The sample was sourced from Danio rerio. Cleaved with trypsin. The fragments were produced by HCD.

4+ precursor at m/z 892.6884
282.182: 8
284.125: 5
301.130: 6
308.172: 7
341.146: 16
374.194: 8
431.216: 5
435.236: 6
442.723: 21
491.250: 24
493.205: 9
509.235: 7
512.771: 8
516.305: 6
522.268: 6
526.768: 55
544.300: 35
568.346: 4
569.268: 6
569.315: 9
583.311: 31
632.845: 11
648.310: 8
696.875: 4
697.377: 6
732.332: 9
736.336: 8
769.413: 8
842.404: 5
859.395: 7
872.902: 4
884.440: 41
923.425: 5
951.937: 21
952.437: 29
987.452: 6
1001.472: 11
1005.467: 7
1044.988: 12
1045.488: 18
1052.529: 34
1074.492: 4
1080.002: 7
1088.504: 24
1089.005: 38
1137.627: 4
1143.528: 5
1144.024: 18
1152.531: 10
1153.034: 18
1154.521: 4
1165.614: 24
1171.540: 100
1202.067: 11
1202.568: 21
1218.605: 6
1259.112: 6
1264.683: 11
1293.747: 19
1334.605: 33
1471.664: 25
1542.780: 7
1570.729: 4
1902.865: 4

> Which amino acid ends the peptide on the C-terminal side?
R (arginine).

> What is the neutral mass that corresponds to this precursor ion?
Mass (neutral) 3566.724 Da, computed as (m/z − 1.00728) × 4.

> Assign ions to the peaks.
- 435.236: y3 +PYR
- 522.268: y4 +S
- 859.395: y7 +SSY
- 987.452: y8 +Q
- 1074.492: y9 +S
- 1171.540: y10 +P
- 1334.605: y11 +Y
- 1471.664: y12 +H
- 736.336: y12++
- 1570.729: y13 +V
- 872.902: y15++ +SS
- 923.425: y16++ +T
- 1902.865: y17 +G
- 951.937: y17++
- 1001.472: y18++ +V
- 1044.988: y19++ +S
- 1088.504: y20++ +S
- 1152.531: y21++ +Q
- 1202.067: y22++ +V
- 374.194: b3 +VHH
- 431.216: b4 +G
- 544.300: b5 +L
- 769.413: b7 +PQ
- 884.440: b8 +D
- 442.723: b8++
- 491.250: b9++ +P
- 1052.529: b10 +A
- 526.768: b10++
- 1165.614: b11 +I
- 583.311: b11++
- 1264.683: b12 +V
- 632.845: b12++
- 696.875: b13++ +Q
- 1154.521: y10-NH3
- 1143.528: y21-H2O++
- 1144.024: y21-NH3++
- 516.305: a5
- 1137.627: a11
- 282.182: internal PAI
- 284.125: internal DPA
- 301.130: internal HY
- 308.172: internal HGL
- 341.146: internal PQD
- 509.235: internal PQDPA
- 697.377: b13++ iso1
- 952.437: y17++ iso1
- 1045.488: y19++ iso1
- 1089.005: y20++ iso1
- 1153.034: y21++ iso1
- 1202.568: y22++ iso1

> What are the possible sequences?
VHHGLPQDPAIVQSSVGTSSVHYPSQSSYSPYR 0.99

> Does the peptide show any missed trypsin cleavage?
Missed sites: 0.

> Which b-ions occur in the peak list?
b3, b4, b5, b7, b8, b9, b10, b11, b12 and b13.

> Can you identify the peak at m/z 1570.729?
m/z 1570.729 is identified as y13, representing the last 13 residues (VHYPSQSSYSPYR), charge 1+.

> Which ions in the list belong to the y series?
y3, y4, y7, y8, y9, y10, y11, y12, y13, y15, y16, y17, y18, y19, y20, y21 and y22.